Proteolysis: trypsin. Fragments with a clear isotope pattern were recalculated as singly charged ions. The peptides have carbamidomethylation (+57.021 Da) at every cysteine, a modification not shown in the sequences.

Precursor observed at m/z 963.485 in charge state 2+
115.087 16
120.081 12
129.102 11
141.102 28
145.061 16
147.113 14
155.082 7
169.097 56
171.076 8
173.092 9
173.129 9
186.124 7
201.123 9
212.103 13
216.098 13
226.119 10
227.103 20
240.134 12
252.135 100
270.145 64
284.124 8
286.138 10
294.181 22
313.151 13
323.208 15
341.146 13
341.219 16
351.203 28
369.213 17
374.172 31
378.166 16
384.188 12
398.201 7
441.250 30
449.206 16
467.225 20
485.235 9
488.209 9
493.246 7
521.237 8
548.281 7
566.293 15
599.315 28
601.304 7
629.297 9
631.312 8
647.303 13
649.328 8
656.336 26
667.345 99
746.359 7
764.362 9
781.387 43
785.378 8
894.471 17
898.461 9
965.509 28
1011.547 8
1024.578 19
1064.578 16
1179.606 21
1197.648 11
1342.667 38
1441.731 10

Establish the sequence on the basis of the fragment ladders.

The precursor ion at m/z 963.485 carries charge 2+, so its neutral mass is 1924.955 Da.

From a start of water plus a proton (19.018), the y ions read from the C-terminal end:
y1 147.113: +128.095 = K
y2 294.181: +147.068 = F
y3 441.250: +147.069 = F
y5 667.345: +226.095 = possibly E + P (order not shown)
y6 781.387: +114.042 = N
y7 894.471: +113.084 = L/I
y8 965.509: +71.038 = A
y9 1064.578: +99.069 = V
y10 1179.606: +115.028 = D
y11 1342.667: +163.061 = Y
y12 1441.731: +99.064 = V
Taking the last y ion from MH+ leaves 484.23 = a gap of unknown composition

b series read N-terminus first; origin at a proton (1.007):
b2 145.061: +144.054 = possibly G + S (order not shown)
b3 216.098: +71.037 = A
b4 313.151: +97.053 = P
b5 384.188: +71.037 = A
b6 485.235: +101.047 = T

That gives [144.054 Da]APATVYDVALN[226.095 Da]FFK; these steps do not settle the rest. Leu and Ile weigh the same, so both are written L.

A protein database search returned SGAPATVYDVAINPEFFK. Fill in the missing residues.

SG weighs 144.053, for the gap of 144.054.
PE weighs 226.095, for the gap of 226.095.
Whole peptide: calculated 1924.957 Da, measured 1924.955.

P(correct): 0.99
Assigned peaks: 252.14 -> internal PAT-H2O | 667.35 -> y5 | 270.15 -> internal PAT | 781.39 -> y6 | 1342.67 -> y11 | 374.17 -> internal PEF | 441.25 -> y3 | 965.51 -> y8 | 294.18 -> y2 | 1179.61 -> y10 | 467.23 -> b6-H2O | 894.47 -> y7 | 369.21 -> internal PATV | 145.06 -> b2 | 1064.58 -> y9 | 378.17 -> internal VYD | 449.21 -> internal YDVA | 566.29 -> b7-H2O | 147.11 -> y1 | 313.15 -> b4 | 647.30 -> internal PATVYD | 341.15 -> internal NPE | 216.10 -> b3 | 384.19 -> b5 | 120.08 -> imm(F) | 240.13 -> internal APA | 129.10 -> y1-H2O | 286.14 -> internal DVA | 226.12 -> internal GAP | 1441.73 -> y12 | 485.24 -> b6 | 764.36 -> y6-NH3 | 521.24 -> internal PEFF | 649.33 -> y5-H2O